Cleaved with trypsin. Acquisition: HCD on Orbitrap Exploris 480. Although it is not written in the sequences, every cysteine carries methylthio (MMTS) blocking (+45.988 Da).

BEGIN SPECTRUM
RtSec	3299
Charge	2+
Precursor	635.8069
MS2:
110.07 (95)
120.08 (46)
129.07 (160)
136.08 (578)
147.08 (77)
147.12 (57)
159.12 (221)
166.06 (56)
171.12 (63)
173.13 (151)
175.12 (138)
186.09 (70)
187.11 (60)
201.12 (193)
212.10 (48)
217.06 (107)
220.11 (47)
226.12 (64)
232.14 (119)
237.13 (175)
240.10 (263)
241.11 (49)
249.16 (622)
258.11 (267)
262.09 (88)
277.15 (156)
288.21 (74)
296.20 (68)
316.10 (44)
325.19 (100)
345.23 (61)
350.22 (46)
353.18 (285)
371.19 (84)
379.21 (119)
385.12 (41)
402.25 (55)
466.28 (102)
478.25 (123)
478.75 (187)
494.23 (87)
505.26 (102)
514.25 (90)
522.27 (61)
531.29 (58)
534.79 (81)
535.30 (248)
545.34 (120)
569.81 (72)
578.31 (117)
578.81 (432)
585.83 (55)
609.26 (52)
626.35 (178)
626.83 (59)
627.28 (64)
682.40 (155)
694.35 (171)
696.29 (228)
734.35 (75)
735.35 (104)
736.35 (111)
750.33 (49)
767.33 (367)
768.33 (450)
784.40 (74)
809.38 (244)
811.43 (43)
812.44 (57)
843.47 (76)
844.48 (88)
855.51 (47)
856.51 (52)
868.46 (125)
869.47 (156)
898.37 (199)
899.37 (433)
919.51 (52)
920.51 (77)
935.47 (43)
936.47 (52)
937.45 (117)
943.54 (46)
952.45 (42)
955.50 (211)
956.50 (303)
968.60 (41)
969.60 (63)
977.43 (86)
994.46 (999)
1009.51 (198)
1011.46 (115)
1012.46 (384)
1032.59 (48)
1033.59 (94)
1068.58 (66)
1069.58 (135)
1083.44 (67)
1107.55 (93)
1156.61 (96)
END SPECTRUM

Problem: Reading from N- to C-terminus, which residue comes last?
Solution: Arginine, written R.

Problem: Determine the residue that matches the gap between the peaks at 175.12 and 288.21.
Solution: Difference 113.09, in line with leucine or isoleucine (L/I) (residue mass 113.08).

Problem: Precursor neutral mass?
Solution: 1269.599 Da, which is the difference m/z − 1.00728 multiplied by 2.

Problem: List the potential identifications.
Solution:
1) YLGQDYENLR: confident, 99%

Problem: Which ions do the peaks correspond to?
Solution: y1 at 175.12; a2 at 249.16; b2 at 277.15; y2 at 288.21; y3 at 402.25; y4 at 531.29; y5 at 694.35; y6 at 809.38; y7 at 937.45; y8-17 at 977.43; y8 at 994.46; y9 at 1107.55

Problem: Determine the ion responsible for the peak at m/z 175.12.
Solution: The peak at m/z 175.12 belongs to y1, i.e. the last residue (R), charge 1+.

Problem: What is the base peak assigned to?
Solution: The peak at m/z 994.46 is y8: the last 8 residues (GQDYENLR), charge 1+.